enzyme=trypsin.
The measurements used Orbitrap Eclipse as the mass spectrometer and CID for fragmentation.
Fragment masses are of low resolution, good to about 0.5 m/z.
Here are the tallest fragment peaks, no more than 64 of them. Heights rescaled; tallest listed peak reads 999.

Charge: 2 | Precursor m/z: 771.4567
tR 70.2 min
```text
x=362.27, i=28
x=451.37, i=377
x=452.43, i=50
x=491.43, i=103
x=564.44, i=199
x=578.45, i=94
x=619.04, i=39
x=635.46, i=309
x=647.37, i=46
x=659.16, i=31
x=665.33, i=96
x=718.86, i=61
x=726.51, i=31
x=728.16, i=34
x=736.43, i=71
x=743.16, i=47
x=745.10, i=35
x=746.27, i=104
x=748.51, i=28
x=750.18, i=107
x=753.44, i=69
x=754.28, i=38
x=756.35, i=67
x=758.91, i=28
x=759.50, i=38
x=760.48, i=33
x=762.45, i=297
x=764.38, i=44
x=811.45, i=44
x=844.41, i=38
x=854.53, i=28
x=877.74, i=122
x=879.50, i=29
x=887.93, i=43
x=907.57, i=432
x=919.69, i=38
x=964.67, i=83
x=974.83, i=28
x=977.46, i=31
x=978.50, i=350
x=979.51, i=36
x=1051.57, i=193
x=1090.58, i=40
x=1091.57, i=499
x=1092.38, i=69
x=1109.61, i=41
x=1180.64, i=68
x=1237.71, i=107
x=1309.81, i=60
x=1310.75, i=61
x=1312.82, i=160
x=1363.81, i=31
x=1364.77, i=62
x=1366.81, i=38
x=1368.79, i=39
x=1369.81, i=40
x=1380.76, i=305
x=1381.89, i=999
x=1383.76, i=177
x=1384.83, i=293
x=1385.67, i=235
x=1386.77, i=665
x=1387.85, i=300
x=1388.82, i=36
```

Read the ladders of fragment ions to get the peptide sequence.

At charge 2+, a precursor m/z of 771.4567 gives a neutral mass of 1540.899 Da.

Take water plus a proton (19.018) as the start and read the y series from the C-terminus:
y1 451.37: +432.35 = K(+304.21)
y2 564.44: +113.07 = L/I
y3 635.46: +71.02 = A
y4 764.38: +128.92 = E
y5 877.74: +113.36 = L/I
y6 964.67: +86.93 = S
y7 1051.57: +86.90 = S
y8 1180.64: +129.07 = E
From the last y ion to the whole peptide (MH+): 361.27 = G with the terminal +304.21

Starting from a proton (1.007), the b series reads from the N-terminus:
b1 362.27: +361.26 = G with the terminal +304.21
b2 491.43: +129.16 = E
b3 578.45: +87.02 = S
b4 665.33: +86.88 = S
b6 907.57: +242.24 = perhaps E + L/I, or N + Q (order unknown)
b7 978.50: +70.93 = A
b8 1091.57: +113.07 = L/I
MH+ minus water minus the last b ion: 432.33 = K(+304.21)

The peptide comes out as (tmtpro)-GESSLEALK(tmtpro), calculated mass 1540.896 Da. The mass differences alone cannot distinguish L from I.

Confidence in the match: near certain, 99%
Peak assignments: 362.27: b1, 451.37: y1, 452.43: y1 13C, 491.43: b2, 564.44: y2, 578.45: b3, 635.46: y3, 647.37: b4-H2O, 665.33: b4, 762.45: parent-H2O(2+), 764.38: y4, 877.74: y5, 879.50: a6, 907.57: b6, 964.67: y6, 978.50: b7, 979.51: b7 13C, 1051.57: y7, 1091.57: b8, 1092.38: b8 13C, 1180.64: y8